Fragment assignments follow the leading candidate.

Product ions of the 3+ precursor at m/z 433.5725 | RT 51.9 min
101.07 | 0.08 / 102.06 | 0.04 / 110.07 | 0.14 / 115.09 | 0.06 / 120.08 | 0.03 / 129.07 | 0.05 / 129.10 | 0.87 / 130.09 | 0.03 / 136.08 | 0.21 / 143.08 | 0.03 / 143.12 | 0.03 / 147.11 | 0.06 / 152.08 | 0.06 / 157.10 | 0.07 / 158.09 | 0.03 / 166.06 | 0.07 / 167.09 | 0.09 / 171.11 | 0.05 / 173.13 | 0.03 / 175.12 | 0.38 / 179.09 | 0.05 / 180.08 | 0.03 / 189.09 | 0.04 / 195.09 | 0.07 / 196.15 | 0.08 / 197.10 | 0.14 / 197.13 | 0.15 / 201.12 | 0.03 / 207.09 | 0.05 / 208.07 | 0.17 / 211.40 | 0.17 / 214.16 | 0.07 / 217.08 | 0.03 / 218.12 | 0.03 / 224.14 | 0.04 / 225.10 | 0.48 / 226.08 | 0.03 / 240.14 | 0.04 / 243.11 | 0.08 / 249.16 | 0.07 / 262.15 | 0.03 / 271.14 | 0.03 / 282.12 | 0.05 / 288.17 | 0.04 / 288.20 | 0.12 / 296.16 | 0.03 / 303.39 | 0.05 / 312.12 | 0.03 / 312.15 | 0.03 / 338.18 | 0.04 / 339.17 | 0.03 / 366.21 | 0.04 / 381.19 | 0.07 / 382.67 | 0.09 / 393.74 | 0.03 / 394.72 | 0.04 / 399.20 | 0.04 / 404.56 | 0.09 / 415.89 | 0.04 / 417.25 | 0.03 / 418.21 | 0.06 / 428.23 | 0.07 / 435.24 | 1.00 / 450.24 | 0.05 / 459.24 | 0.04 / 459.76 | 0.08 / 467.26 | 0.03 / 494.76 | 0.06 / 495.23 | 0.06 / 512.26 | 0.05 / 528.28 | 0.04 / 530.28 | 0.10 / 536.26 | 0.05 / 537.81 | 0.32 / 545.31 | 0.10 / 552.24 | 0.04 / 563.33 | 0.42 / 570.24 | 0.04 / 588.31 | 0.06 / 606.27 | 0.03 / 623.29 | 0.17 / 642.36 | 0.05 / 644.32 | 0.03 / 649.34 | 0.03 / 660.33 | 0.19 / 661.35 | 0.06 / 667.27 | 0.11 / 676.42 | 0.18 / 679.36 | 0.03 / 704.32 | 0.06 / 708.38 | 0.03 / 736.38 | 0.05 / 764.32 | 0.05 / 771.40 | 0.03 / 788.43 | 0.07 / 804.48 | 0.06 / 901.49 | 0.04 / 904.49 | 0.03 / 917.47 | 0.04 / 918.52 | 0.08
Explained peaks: y1 +R = 175.12 | y2 +Y = 338.18 | y3 +P = 435.24 | y3 2+ = 218.12 | y4 +K = 563.33 | y5 +L = 676.42 | y6 +Q = 804.48 | y7 +N = 918.52 | y7 2+ = 459.76 | y9 2+ +GV = 537.81 | y10 3+ +H = 404.56 | b2 +SH = 225.10 | b3 +G = 282.12 | b4 +V = 381.19 | b5 +N = 495.23 | b6 +Q = 623.29 | b6 2+ = 312.15 | b7 +L = 736.38 | y1-NH3 = 158.09 | y3-NH3 = 418.21 | y7-NH3 = 901.49 | b2-H2O = 207.09 | b6-NH3 = 606.27 | a2 = 197.10 | a7 = 708.38 | int(GV-CO) = 129.10 | int(GV) = 157.10 | int(HG-CO) = 167.09 | int(HG) = 195.09 | int(NQ) = 243.11 | int(GVN) = 271.14 | int(GVNQ) = 399.20 | imm Q = 101.07 | imm H = 110.07 | imm Y = 136.08
Possible sequences:
* SHGVNQLKPYR | 0.99
Calculated monoisotopic mass: 1297.6891 Da
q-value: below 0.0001
Protein match: Large ribosomal subunit protein eL15 (RpL15, O17445)
Location: 86-96
Observed mass: 1297.696 Da
Order not fixed by the main ion series: none

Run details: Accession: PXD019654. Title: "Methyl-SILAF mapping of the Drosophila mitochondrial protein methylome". The sample analysed here came from Drosophila melanogaster. enzyme=trypsin. Fragmentation method: HCD.